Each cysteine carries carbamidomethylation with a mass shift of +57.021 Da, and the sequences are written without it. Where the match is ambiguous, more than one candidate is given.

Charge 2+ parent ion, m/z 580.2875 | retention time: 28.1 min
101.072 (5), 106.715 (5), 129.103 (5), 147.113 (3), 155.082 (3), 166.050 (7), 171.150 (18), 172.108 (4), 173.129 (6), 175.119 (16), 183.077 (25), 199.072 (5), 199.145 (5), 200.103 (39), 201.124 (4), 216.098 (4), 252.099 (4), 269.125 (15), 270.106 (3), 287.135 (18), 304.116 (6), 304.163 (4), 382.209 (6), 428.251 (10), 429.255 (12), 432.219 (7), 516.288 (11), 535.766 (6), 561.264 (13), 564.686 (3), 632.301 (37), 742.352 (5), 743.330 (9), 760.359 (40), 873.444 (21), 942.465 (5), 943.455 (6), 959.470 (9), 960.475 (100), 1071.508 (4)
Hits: {"AQSLQAEQER": "high, 99%"}
Modifications: none | Molecular formula: C46H78N16O19 | Calculated mass: 1158.5629 Da | Mass error: -2.1 ppm | Explained intensity: 79% | Backbone bonds with an ion: 8 of 9 | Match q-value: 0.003 | Observed mass: 1158.560 Da
Ions assigned: {"immonium Q": 101.07, "a2": 172.11, "internal-SL-CO": 173.13, "y1": 175.12, "b2-NH3": 183.08, "b2": 200.10, "internal-SL": 201.12, "internal-QS": 216.10, "b3-H2O": 269.13, "b3-NH3": 270.11, "b3": 287.14, "y2": 304.16, "b4-H2O": 382.21, "y3": 432.22, "y9-H2O 2+": 535.77, "y4": 561.26, "y5": 632.30, "y6-H2O": 742.35, "y6-NH3": 743.33, "y6": 760.36, "y7": 873.44, "y8-H2O": 942.47, "y8-NH3": 943.46, "y8": 960.48, "y9-NH3": 1071.51}

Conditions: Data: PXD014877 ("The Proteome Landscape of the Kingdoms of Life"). Sample details: organism: Gallus gallus; fraction: high-pH fraction 7. Protease used: trypsin. Which instrument and fragmentation? Q Exactive and HCD.